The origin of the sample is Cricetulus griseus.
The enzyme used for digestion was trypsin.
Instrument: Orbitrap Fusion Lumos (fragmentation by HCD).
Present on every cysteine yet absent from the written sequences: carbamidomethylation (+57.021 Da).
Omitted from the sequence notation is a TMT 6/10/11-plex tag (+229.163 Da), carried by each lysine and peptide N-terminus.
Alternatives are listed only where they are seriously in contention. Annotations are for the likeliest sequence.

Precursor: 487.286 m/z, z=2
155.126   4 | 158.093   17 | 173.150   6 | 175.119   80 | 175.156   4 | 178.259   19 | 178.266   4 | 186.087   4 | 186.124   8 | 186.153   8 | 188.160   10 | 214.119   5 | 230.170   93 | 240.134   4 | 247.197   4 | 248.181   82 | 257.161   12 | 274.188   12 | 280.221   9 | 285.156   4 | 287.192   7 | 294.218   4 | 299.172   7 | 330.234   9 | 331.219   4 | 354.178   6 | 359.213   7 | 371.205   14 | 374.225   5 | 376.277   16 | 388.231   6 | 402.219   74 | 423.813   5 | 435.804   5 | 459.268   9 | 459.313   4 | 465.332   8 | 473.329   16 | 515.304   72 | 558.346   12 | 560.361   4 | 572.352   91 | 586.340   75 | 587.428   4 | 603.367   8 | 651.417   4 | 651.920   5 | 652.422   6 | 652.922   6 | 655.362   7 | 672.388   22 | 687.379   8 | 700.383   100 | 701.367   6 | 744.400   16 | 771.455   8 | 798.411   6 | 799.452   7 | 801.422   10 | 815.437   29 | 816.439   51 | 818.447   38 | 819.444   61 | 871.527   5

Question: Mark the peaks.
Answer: 158.09 [y1-NH3]; 175.12 [y1]; 186.09 [internal AN]; 186.12 [internal NV-CO]; 214.12 [internal NV]; 230.17 [intact tag]; 257.16 [y2-NH3]; 274.19 [y2]; 285.16 [internal ANV]; 287.19 [b1]; 299.17 [internal LAN]; 371.21 [y3-NH3]; 374.23 [a2]; 388.23 [y3]; 402.22 [b2]; 459.27 [y4]; 515.30 [b3]; 558.35 [a4]; 572.35 [y5]; 586.34 [b4]; 672.39 [a5]; 687.38 [y6]; 700.38 [b5]; 771.46 [a6]; 799.45 [b6]

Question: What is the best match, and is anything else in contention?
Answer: GDLANVR
Conf.: firm
Alternatives: -